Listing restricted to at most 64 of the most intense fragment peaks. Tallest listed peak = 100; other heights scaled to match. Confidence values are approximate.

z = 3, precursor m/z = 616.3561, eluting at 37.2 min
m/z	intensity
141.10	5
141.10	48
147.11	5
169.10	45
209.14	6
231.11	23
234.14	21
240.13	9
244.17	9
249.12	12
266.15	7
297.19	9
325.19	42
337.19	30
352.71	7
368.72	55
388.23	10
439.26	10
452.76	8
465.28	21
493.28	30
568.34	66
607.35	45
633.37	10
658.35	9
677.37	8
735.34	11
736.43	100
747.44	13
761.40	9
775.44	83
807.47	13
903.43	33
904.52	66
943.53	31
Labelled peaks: 736.43 is y7, 775.44 is b9, 904.52 is y9, 568.34 is y5, 368.72 is y7²⁺, 141.10 is int(PA-CO), 169.10 is int(PA), 607.35 is b7, 325.19 is int(PAK(+27.99)), 943.53 is b11, 493.28 is int(PAPAK(+27.99)), 337.19 is int(APAP), 807.47 is y8, 439.26 is b5, 388.23 is b9²⁺, 240.13 is int(PAA), 297.19 is b3, 244.17 is y2, 452.76 is y9²⁺, 266.15 is int(PAP), 352.71 is b8²⁺, 147.11 is y1
Sequences that fit:
1. KPAAAPAPAPAPAPAPAK(+27.99)PK (prob. 0.90)
Modifications: formylation on K18
Calculated monoisotopic mass: 1846.0465 Da
Mass error: -0.0 ppm
Cleavages seen: 11 of 19
Source protein: Myosin light chain 1/3, skeletal muscle isoform (Myl1, P05977)
Residues: 9-28
Taxon: Mus musculus
Observed mass: 1846.046 Da

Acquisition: The biological source of the sample is Mus musculus. Recorded for this sample: material: soleus muscle fiber sarcoplasm, laser-microdissected; extract: tryptic digest. The enzyme used for digestion was trypsin. Data were collected on Q Exactive.